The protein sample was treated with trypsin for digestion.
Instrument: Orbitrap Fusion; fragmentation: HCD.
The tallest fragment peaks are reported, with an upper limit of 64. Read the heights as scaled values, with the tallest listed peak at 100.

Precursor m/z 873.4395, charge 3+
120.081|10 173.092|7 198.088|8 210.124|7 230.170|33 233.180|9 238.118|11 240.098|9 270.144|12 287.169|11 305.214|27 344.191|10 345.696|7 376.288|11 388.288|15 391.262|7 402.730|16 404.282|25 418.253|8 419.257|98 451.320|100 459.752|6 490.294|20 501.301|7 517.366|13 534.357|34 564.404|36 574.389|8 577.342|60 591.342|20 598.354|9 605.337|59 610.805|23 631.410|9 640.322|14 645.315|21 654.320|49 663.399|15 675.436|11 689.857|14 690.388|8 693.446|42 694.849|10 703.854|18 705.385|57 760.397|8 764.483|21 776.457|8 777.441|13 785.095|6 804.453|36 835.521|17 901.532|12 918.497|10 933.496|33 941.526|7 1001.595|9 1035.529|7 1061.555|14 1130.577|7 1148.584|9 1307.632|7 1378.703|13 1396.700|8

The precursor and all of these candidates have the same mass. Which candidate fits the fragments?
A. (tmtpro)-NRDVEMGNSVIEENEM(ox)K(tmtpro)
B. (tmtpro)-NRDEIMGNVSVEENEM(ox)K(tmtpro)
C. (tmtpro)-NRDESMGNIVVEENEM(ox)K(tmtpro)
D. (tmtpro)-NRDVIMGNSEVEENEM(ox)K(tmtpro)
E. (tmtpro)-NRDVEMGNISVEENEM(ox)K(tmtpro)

A fits best. The matched b and y ions number 12 for A, 6 for B, 6 for C, 6 for D and 9 for E.

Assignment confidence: almost certain, 99%
Explained peaks: 451.32 y1, 598.35 y2, 419.26 b1, 690.39 b3, 345.70 b3++, 918.50 b5, 459.75 b5++, 610.81 b8++, 1307.63 b9, 654.32 b9++, 703.85 b10++, 760.40 b11++, 534.36 y2-CH4SO, 663.40 y3-CH4SO, 777.44 y4-CH4SO, 1035.53 y6-CH4SO, 645.32 b9-H2O++, 694.85 b10-H2O++, 391.26 a1, 305.21 tag ion